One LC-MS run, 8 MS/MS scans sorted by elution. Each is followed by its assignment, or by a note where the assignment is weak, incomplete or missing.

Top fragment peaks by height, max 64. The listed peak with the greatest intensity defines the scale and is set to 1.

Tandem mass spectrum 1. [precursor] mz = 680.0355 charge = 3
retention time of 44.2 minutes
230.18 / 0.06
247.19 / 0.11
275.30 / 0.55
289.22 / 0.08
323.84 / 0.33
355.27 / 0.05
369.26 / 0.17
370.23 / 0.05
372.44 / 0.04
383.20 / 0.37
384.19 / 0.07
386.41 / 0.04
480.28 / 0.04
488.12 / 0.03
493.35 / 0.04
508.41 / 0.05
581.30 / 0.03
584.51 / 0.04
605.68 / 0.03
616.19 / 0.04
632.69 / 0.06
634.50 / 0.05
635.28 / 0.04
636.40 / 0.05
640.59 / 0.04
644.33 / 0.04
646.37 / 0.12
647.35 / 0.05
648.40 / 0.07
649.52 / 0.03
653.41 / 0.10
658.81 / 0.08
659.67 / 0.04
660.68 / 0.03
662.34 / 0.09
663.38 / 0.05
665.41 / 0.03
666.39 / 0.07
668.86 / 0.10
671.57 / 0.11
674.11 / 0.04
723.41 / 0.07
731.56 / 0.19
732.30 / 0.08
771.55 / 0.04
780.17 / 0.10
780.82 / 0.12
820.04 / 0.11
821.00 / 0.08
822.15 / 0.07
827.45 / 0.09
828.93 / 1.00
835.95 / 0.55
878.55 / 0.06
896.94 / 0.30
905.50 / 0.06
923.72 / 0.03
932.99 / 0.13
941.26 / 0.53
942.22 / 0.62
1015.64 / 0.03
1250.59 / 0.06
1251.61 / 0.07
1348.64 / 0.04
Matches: {"(+229.16)-H(+15.99)PPPPPFQNQQRPPR": "moderate", "(+229.16)-HP(+15.99)PPPPFQNQQRPPR": "very weak"}
Positional isomers that this scan does not fully resolve.
Peak labels, taking the likeliest candidate: 289.22 -> b3++; 355.27 -> a1; 369.26 -> y3; 370.23 -> y3 M+1; 383.20 -> b1; 384.19 -> b1 M+1; 386.41 -> b5++; 480.28 -> b2; 634.50 -> y10++; 636.40 -> y5-NH3; 646.37 -> a4; 653.41 -> y5; 731.56 -> y12++; 771.55 -> b5; 780.17 -> y13++; 828.93 -> y14++; 932.99 -> b14++; 1015.64 -> b7

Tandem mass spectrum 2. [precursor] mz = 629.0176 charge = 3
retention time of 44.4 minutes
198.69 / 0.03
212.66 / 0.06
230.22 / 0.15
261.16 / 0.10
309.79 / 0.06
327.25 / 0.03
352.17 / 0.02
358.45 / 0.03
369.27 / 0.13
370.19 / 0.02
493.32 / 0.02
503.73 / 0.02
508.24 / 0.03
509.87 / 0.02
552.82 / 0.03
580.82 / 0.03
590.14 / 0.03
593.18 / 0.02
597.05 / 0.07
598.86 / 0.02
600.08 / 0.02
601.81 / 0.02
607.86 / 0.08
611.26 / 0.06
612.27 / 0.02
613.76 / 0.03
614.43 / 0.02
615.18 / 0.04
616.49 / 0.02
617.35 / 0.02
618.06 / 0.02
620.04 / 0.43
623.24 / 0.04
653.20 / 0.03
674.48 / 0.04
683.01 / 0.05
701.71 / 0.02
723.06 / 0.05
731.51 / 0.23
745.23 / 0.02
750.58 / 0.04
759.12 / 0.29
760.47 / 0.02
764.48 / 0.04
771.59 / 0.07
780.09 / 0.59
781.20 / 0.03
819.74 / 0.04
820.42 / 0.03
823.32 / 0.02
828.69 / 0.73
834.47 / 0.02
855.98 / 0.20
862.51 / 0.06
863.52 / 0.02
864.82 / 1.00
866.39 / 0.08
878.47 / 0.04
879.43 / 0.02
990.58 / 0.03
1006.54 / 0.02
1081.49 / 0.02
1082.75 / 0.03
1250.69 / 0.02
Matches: {"(+229.16)-PPPPPFQNQQRPPR": "very strong"}
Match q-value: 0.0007
Peak labels: 261.16 -> b3++; 327.25 -> b1; 369.27 -> y3; 370.19 -> y3 M+1; 493.32 -> a3; 508.24 -> y4-NH3; 552.82 -> b8++; 607.86 -> b9-H2O++; 623.24 -> precursor-H2O+++; 683.01 -> y11++; 731.51 -> y12++; 759.12 -> b11++; 764.48 -> y6-NH3; 780.09 -> y13++; 855.98 -> b13++; 862.51 -> b6; 863.52 -> b6 M+1; 878.47 -> y7-NH3; 879.43 -> y7-NH3 M+1; 990.58 -> b7

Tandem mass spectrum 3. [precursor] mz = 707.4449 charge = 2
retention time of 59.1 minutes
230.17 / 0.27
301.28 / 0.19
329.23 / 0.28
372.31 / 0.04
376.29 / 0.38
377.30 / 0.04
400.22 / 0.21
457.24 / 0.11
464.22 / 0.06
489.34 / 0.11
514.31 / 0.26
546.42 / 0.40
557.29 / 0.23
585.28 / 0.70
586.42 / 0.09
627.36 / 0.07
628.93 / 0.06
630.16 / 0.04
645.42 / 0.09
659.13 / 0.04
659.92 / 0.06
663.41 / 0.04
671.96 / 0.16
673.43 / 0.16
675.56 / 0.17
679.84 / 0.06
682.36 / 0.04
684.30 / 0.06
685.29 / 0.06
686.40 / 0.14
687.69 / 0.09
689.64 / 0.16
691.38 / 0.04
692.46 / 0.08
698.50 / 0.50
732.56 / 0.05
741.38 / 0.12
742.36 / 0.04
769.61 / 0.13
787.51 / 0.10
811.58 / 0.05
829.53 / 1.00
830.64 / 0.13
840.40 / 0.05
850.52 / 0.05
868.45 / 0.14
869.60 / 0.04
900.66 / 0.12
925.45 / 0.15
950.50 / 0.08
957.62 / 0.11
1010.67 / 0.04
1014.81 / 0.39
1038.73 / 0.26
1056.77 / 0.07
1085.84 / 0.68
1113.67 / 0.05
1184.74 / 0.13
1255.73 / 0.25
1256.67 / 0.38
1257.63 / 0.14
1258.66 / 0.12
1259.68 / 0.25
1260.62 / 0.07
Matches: {"(+229.16)-VAGGAPSVGIK(+229.16)": "very strong"}
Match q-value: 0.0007
Peak labels: 301.28 -> a1; 329.23 -> b1; 372.31 -> a2; 376.29 -> y1; 377.30 -> y1 M+1; 400.22 -> b2; 457.24 -> b3; 489.34 -> y2; 514.31 -> b4; 546.42 -> y3; 585.28 -> b5; 586.42 -> b5 M+1; 627.36 -> y4-H2O; 645.42 -> y4; 682.36 -> b6; 698.50 -> precursor-H2O++; 732.56 -> y5; 769.61 -> b7; 811.58 -> y6-H2O; 829.53 -> y6; 830.64 -> y6 M+1; 850.52 -> b8-H2O; 868.45 -> b8; 869.60 -> b8 M+1; 900.66 -> y7; 925.45 -> b9; 957.62 -> y8; 1010.67 -> a10; 1014.81 -> y9; 1038.73 -> b10; 1085.84 -> y10

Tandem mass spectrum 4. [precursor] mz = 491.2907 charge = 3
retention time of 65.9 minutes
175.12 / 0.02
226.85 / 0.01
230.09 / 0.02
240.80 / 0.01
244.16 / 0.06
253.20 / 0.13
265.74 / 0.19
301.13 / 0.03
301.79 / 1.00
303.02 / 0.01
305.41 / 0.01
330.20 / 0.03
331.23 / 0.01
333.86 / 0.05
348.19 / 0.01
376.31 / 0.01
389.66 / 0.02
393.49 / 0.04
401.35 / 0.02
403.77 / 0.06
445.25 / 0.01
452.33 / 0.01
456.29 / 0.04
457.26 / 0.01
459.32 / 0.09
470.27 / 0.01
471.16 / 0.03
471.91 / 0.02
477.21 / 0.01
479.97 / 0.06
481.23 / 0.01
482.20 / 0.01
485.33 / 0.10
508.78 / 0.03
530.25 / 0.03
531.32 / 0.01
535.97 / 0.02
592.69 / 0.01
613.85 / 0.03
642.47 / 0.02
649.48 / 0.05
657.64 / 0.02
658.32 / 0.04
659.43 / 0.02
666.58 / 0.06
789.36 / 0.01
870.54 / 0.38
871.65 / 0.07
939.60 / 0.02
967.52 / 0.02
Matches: {"(+229.16)-TRN(+0.98)GFPLPLAR": "strong"}
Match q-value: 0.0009
Peak labels: 244.16 -> b2++; 301.79 -> b3++; 330.20 -> b4++; 333.86 -> y6++; 403.77 -> b5++; 456.29 -> y4; 457.26 -> y4 M+1; 459.32 -> a2; 485.33 -> precursor-H2O+++; 508.78 -> b7++; 613.85 -> b9++; 666.58 -> y6; 870.54 -> y8; 871.65 -> y8 M+1

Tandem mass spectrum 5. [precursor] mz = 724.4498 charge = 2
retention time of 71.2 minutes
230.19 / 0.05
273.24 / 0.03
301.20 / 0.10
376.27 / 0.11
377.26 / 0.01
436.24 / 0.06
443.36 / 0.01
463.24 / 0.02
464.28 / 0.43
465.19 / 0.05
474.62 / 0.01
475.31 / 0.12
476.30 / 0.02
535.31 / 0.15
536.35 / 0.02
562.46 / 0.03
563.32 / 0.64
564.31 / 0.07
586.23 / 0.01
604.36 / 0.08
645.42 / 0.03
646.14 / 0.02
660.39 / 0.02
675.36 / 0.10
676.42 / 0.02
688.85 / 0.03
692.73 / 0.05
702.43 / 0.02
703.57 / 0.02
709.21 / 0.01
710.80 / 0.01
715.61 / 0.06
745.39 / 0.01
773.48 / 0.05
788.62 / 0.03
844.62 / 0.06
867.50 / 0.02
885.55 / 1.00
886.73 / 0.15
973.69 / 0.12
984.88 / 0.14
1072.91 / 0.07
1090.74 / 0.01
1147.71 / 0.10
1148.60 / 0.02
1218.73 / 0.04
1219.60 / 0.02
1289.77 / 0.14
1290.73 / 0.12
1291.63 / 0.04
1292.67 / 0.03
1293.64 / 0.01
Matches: {"(+229.16)-AYVPIAQ(+0.98)VK(+229.16)": "very strong"}
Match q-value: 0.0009
Peak labels: 273.24 -> a1; 301.20 -> b1; 376.27 -> y1; 377.26 -> y1 M+1; 436.24 -> a2; 464.28 -> b2; 465.19 -> b2 M+1; 475.31 -> y2; 476.30 -> y2 M+1; 535.31 -> a3; 563.32 -> b3; 564.31 -> b3 M+1; 604.36 -> y3; 660.39 -> b4; 675.36 -> y4; 676.42 -> y4 M+1; 715.61 -> precursor-H2O++; 773.48 -> b5; 788.62 -> y5; 844.62 -> b6; 885.55 -> y6; 886.73 -> y6 M+1; 973.69 -> b7; 1147.71 -> y8; 1148.60 -> y8 M+1

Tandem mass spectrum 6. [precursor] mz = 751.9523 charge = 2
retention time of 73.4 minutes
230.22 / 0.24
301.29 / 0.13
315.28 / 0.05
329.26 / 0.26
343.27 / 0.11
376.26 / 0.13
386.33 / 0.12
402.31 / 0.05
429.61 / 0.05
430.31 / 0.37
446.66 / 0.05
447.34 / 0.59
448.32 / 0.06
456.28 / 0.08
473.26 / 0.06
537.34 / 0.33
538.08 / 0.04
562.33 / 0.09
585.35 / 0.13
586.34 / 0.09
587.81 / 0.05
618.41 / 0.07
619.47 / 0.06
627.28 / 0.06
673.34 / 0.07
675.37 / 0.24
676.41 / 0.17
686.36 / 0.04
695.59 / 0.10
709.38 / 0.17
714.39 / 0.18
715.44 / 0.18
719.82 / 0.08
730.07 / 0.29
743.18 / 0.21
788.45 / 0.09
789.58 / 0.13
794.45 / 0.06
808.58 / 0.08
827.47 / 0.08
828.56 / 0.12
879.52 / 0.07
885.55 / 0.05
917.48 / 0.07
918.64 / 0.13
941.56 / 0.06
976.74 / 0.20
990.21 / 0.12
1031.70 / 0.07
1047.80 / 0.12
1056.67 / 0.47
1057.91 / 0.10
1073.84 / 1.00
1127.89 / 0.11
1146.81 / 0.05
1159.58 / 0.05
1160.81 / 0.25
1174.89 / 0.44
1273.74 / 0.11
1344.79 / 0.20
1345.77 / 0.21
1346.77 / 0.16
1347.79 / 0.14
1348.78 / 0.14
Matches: {"(+229.16)-VTPPAVFDAK(+229.16)": "very strong"}
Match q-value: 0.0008
Peak labels: 301.29 -> a1; 329.26 -> b1; 376.26 -> y1; 402.31 -> a2; 430.31 -> b2; 447.34 -> y2; 448.32 -> y2 M+1; 537.34 -> y8++; 562.33 -> y3; 587.81 -> y9++; 695.59 -> b5; 709.38 -> y4; 743.18 -> precursor-H2O++; 794.45 -> b6; 808.58 -> y5; 879.52 -> y6; 941.56 -> b7; 976.74 -> y7; 1056.67 -> b8; 1073.84 -> y8; 1174.89 -> y9

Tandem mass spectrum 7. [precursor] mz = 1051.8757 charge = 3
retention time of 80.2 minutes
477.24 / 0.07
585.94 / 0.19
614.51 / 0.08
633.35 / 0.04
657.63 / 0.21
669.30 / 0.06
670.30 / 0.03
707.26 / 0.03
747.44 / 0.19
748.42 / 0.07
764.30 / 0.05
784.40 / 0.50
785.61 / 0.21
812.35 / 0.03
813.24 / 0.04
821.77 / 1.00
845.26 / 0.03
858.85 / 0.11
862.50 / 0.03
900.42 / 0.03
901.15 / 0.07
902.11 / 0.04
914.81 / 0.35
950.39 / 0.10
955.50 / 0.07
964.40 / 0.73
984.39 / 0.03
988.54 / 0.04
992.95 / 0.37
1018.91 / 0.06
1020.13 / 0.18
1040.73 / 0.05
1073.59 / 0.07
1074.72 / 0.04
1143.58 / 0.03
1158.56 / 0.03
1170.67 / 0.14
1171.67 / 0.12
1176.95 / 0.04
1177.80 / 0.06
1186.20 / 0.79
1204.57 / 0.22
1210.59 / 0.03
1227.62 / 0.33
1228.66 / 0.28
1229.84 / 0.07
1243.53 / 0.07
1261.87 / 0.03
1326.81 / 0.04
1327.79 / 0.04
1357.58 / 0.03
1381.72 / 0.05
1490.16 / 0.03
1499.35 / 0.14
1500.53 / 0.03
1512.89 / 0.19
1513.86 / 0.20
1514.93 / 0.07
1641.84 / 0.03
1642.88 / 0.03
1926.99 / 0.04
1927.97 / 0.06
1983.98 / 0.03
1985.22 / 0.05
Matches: {"(+229.16)-YFEN(+0.98)GK(+229.16)DVNDWVGPPNDNGVTK(+229.16)": "strong"}
Peak labels: 477.24 -> y2; 585.94 -> y9++; 614.51 -> y10++; 633.35 -> y4; 657.63 -> b7++; 669.30 -> b3; 670.30 -> b3 M+1; 747.44 -> y5; 748.42 -> y5 M+1; 784.40 -> b4; 821.77 -> b10++; 862.50 -> y6; 914.81 -> b11++; 964.40 -> b12++; 992.95 -> b13++; 1073.59 -> y8; 1074.72 -> y8 M+1; 1170.67 -> y9; 1171.67 -> y9 M+1; 1204.57 -> b17++; 1210.59 -> y10-NH3; 1227.62 -> y10; 1228.66 -> y10 M+1; 1326.81 -> y11; 1327.79 -> y11 M+1; 1512.89 -> y12; 1513.86 -> y12 M+1; 1641.84 -> b10; 1642.88 -> b10 M+1; 1926.99 -> b12; 1983.98 -> b13

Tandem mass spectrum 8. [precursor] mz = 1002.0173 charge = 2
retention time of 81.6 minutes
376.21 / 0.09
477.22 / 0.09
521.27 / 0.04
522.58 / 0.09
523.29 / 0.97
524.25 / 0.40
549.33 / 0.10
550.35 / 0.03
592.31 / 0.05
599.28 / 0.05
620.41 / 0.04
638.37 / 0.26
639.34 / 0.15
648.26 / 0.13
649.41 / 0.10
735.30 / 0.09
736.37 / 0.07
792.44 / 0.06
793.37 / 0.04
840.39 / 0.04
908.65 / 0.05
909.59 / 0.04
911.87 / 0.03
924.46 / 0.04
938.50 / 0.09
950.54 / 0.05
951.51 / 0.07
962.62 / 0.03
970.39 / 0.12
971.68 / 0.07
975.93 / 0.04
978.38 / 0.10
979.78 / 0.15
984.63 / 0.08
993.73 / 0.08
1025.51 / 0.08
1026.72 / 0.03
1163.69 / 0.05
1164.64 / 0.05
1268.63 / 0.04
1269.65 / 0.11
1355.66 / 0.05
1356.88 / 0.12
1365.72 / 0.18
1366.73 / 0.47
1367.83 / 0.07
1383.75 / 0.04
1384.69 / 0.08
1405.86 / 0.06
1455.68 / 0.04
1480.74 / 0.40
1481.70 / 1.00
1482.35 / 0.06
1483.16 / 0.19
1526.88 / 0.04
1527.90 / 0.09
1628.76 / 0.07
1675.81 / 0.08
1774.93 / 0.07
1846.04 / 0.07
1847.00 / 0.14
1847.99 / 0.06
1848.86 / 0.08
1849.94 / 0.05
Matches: {"(+229.16)-VGYVSGWGQSDN(+0.98)FK(+229.16)": "very strong"}
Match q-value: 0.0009
Peak labels: 376.21 -> y1; 521.27 -> a3; 523.29 -> y2; 524.25 -> y2 M+1; 549.33 -> b3; 550.35 -> b3 M+1; 638.37 -> y3; 648.26 -> b4; 735.30 -> b5; 792.44 -> b6; 840.39 -> y5; 951.51 -> y6-NH3; 978.38 -> b7; 1025.51 -> y7; 1163.69 -> b9; 1268.63 -> y9; 1355.66 -> y10; 1365.72 -> b11; 1480.74 -> b12

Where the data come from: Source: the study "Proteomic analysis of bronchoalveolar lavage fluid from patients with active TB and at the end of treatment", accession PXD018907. The sample was obtained from Homo sapiens. Conditions of this sample: material: bronchoalveolar lavage fluid supernatant; mixed groups: active TB pretreatment and end of treatment in one TMT set; extract: albumin and IgG depleted, C18 StageTip fractionated peptides; fraction: fraction 6. Digestion of the proteins employed trypsin. Recorded with CID fragmentation (instrument: Orbitrap Fusion Lumos). MS2 resolution: low (0.5 m/z tolerance).